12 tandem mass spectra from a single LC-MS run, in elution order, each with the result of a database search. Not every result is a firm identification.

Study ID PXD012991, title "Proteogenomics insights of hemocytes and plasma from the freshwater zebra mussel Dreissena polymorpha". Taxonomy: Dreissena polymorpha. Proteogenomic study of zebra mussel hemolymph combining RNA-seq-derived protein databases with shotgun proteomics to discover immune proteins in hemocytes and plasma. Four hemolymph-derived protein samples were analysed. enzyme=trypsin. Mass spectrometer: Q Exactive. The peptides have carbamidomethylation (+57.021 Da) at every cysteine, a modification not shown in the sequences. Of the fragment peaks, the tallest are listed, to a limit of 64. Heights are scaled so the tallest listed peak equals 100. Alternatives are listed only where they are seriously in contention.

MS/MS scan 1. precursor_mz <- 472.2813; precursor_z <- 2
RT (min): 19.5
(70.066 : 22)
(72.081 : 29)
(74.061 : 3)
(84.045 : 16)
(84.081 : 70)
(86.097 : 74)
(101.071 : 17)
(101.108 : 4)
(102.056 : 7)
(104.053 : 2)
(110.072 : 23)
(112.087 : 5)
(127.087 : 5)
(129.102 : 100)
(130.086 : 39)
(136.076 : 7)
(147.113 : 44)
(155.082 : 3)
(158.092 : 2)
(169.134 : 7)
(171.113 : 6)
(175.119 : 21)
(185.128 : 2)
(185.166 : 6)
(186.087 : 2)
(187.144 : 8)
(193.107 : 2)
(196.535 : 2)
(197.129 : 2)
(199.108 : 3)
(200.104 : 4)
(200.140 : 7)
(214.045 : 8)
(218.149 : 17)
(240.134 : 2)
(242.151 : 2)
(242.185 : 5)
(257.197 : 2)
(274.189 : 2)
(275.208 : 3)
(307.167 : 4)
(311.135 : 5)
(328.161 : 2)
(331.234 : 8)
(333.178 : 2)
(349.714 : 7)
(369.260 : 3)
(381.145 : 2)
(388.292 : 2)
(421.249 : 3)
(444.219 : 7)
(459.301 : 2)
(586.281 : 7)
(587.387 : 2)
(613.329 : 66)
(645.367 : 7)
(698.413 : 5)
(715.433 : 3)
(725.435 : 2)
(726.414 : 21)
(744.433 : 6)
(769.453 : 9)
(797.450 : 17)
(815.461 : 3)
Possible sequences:
1. LDAGKQLAK - 75%
2. something unlisted - 25%
Fragment annotation:
mz,ion
84.045,Imm-Q-NH3
84.081,Imm-K-NH3
86.097,Imm-L/I
101.071,Imm-Q
101.108,Imm-K
129.102,y1-H2O
130.086,y1-NH3
147.113,y1
200.140,y2-H2O
218.149,y2
307.167,b6++
331.234,y3
349.714,y7-NH3++
587.387,y5
613.329,b6
698.413,y7-NH3
726.414,b7
769.453,a8
797.450,b8

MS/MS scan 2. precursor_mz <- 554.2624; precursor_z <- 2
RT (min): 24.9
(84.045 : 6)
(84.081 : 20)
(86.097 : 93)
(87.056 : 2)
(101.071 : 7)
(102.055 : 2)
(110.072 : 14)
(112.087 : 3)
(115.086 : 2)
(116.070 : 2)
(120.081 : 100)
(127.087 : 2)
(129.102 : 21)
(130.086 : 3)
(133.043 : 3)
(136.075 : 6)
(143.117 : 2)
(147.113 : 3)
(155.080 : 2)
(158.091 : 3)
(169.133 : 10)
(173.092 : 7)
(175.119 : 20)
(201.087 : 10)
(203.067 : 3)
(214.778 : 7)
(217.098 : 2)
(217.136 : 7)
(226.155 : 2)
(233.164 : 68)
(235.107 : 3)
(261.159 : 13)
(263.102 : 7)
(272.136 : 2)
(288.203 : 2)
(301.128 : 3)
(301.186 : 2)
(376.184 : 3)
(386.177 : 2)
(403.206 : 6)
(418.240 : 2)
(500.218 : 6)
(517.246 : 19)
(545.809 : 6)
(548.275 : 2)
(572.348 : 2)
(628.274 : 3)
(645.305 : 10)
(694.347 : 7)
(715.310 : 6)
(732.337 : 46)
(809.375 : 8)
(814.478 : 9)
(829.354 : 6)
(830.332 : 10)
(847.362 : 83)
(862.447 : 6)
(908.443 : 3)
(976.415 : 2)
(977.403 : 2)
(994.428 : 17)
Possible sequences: not identified

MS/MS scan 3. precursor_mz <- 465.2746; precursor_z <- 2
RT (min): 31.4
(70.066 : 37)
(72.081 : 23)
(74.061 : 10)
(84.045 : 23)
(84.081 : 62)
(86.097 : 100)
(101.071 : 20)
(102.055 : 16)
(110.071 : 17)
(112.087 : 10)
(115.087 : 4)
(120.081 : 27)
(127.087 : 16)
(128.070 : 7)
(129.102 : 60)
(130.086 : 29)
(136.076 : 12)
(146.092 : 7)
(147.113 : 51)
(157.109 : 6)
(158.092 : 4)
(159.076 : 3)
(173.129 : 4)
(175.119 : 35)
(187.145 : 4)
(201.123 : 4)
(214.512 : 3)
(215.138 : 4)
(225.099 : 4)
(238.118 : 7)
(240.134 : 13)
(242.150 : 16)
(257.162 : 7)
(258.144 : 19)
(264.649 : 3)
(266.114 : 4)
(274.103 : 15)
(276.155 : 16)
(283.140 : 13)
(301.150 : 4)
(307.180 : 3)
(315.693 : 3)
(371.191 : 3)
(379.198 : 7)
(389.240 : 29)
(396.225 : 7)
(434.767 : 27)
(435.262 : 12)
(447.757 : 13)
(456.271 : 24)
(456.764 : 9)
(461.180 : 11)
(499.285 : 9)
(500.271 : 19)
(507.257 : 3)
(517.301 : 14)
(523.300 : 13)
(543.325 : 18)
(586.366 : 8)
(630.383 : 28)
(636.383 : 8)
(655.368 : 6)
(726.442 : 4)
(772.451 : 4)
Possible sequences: no reliable match

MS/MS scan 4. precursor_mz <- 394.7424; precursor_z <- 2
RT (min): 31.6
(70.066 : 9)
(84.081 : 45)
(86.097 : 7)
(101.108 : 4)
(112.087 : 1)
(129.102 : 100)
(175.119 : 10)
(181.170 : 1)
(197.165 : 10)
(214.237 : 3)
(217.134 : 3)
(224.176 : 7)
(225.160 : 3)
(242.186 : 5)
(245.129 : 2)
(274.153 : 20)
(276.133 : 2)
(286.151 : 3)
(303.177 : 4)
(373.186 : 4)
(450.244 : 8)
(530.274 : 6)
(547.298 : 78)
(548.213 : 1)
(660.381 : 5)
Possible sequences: not identified

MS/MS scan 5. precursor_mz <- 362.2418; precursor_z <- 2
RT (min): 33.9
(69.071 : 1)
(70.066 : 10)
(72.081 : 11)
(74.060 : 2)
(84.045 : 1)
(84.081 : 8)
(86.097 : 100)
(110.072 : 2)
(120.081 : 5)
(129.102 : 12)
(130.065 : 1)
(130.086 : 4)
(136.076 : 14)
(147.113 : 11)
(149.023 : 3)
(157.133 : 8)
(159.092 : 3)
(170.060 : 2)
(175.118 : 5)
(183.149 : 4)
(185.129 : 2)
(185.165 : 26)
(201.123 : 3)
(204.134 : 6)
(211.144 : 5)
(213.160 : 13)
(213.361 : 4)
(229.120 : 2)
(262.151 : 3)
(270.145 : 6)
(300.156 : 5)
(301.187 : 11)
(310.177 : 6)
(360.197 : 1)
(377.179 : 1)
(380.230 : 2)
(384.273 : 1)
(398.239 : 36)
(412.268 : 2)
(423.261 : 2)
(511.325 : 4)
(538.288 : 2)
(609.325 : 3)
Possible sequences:
1. IVIPPGK - 85%
2. something unlisted - 15%
Fragment annotation:
mz,ion
70.066,Imm-P
72.081,Imm-V
84.081,Imm-K-NH3
86.097,Imm-L/I
129.102,y1-H2O
130.086,y1-NH3
147.113,y1
183.149,int IP-CO
185.165,a2
204.134,y2
211.144,int IP
213.160,b2
301.187,y3
380.230,y4-H2O
398.239,y4
511.325,y5

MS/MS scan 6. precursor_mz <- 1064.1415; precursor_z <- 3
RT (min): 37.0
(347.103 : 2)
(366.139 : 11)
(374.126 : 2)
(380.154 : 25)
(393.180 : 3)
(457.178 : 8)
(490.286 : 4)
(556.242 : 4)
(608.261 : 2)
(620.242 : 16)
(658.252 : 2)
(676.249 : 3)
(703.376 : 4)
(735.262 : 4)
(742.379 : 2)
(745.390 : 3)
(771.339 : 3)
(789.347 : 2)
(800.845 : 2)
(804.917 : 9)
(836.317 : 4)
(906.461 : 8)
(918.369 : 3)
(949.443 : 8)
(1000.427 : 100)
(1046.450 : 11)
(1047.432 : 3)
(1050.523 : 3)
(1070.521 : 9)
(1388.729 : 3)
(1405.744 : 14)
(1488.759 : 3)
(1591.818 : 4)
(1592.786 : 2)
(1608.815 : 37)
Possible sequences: unidentified

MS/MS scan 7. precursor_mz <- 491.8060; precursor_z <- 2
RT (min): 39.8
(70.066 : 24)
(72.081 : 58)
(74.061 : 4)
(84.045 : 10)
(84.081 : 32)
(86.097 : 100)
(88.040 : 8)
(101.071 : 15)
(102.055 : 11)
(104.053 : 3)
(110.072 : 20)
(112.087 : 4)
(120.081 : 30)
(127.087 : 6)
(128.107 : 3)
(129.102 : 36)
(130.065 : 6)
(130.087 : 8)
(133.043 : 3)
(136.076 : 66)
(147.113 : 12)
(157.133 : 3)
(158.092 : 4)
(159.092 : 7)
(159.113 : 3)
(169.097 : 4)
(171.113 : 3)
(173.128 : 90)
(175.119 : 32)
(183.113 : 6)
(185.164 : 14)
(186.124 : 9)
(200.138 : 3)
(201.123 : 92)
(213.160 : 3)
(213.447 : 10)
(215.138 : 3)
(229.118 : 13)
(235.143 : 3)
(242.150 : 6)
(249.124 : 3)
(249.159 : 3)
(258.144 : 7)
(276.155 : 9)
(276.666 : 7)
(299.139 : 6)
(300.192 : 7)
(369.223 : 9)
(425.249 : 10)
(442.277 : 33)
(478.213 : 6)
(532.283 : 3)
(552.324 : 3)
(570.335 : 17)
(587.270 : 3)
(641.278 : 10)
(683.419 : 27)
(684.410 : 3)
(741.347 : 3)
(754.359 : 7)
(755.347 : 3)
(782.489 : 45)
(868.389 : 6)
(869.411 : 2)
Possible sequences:
1. TVVLQPAVR - 90%
Fragment annotation:
mz,ion
70.066,Imm-P
72.081,Imm-V
74.061,a1
84.045,Imm-Q-NH3
86.097,Imm-L/I
101.071,Imm-Q
112.087,Imm-R-NH3
158.092,y1-NH3
169.097,int PA
171.113,int AV
173.128,a2
175.119,y1
183.113,b2-H2O
185.164,int VL-CO
201.123,b2
213.160,int VL
242.150,int LQ
300.192,b3
425.249,y4-NH3
442.277,y4
570.335,y5
683.419,y6
782.489,y7

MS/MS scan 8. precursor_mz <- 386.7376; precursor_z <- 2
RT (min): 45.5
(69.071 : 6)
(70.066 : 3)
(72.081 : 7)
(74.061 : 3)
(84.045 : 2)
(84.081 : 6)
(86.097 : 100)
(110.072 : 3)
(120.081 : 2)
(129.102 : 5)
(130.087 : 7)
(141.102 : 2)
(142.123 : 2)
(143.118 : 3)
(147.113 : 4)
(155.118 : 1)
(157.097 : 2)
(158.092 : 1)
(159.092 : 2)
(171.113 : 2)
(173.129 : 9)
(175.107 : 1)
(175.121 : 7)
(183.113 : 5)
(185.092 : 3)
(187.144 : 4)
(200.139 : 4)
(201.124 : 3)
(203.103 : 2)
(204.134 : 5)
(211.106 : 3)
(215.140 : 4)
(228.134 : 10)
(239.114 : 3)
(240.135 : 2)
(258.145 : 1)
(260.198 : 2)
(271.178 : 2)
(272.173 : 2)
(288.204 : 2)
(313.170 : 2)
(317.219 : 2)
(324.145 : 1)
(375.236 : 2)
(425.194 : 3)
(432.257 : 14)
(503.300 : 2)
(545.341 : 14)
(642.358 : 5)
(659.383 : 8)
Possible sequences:
1. INLGSLR - 95%
Fragment annotation:
mz,ion
86.097,Imm-L/I
143.118,int LG-CO
158.092,y1-NH3
171.113,int LG
173.129,int SL-CO
175.121,y1
183.113,int SL-H2O
200.139,a2
201.124,int SL
211.106,b2-NH3
228.134,b2
240.135,int LGS-H2O
258.145,int LGS
271.178,y2-NH3
288.204,y2
375.236,y3
432.257,y4
545.341,y5
642.358,y6-NH3
659.383,y6

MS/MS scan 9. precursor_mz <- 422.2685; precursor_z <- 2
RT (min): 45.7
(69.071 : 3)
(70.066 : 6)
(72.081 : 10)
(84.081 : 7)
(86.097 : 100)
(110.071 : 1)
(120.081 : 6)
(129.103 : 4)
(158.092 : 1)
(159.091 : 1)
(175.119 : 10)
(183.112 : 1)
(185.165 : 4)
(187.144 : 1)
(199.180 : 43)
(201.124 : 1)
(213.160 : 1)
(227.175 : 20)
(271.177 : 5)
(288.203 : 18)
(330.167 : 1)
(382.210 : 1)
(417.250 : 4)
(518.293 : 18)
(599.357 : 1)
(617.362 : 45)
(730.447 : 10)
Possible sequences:
1. ILVTEIR - 98%
Fragment annotation:
mz,ion
72.081,Imm-V
86.097,Imm-L/I
158.092,y1-NH3
175.119,y1
183.112,int VT-H2O
185.165,int LV-CO
199.180,a2
201.124,int VT
213.160,int LV
227.175,b2
271.177,y2-NH3
288.203,y2
330.167,int VTE
417.250,y3
518.293,y4
599.357,y5-H2O
617.362,y5
730.447,y6

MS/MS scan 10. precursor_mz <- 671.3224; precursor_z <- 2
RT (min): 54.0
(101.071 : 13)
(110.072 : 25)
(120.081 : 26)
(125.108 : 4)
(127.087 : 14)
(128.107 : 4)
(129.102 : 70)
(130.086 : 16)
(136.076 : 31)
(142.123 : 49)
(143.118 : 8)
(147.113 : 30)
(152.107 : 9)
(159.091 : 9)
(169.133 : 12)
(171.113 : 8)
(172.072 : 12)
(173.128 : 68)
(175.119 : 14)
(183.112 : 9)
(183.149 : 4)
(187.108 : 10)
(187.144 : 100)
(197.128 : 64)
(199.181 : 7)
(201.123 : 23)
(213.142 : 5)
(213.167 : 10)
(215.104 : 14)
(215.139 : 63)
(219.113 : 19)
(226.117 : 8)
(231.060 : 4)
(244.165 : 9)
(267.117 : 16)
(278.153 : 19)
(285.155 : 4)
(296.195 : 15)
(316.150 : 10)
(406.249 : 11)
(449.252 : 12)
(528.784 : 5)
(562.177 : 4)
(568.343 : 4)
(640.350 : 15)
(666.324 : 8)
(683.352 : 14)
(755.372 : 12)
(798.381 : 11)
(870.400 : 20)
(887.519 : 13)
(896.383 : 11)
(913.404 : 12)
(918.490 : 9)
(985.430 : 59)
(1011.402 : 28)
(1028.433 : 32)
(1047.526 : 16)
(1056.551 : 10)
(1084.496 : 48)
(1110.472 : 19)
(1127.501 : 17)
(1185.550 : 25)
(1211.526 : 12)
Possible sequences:
1. YMEDSVELTVR - 50%
2. something unlisted - 50%
Fragment annotation:
mz,ion
136.076,Imm-Y
175.119,y1
267.117,a2
918.490,y8
1047.526,y9

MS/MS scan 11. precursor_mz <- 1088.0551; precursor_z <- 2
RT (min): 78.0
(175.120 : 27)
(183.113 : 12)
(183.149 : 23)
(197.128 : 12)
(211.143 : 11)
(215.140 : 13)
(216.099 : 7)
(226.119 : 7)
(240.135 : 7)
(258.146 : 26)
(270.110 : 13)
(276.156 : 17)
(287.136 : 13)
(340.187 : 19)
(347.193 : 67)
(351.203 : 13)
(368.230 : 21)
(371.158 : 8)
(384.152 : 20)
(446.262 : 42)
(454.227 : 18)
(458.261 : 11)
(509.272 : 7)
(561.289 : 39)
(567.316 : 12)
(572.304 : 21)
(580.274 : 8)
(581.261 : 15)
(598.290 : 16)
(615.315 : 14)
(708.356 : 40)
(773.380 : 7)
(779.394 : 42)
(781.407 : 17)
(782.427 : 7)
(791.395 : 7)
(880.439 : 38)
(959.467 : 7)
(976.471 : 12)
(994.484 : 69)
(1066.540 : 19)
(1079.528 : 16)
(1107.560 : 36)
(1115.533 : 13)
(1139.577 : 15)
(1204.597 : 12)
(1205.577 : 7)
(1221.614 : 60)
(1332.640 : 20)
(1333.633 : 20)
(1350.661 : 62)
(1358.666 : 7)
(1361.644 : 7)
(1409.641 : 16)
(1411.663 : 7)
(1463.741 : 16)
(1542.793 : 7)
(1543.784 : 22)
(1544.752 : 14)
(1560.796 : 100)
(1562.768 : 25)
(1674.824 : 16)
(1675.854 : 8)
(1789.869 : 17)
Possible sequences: not identified

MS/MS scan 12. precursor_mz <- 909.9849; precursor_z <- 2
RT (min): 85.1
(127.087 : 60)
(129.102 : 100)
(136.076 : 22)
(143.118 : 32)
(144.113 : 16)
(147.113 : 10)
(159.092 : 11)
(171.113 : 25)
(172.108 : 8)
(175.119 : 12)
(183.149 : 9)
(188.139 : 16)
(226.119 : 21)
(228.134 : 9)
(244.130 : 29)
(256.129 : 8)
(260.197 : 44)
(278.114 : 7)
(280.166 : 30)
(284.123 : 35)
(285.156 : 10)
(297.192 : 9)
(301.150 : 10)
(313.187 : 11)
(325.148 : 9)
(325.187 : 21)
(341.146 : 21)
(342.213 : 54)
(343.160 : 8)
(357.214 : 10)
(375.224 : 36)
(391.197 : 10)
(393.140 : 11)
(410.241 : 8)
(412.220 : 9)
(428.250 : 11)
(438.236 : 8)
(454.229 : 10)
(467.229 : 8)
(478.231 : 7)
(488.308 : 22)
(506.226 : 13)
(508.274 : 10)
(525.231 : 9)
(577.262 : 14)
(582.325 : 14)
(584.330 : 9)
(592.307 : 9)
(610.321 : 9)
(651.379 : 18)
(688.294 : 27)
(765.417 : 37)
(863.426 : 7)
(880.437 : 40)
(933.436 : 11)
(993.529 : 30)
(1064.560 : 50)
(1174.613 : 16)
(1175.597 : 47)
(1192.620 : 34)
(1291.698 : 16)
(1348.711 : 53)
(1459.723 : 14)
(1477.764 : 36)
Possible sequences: unknown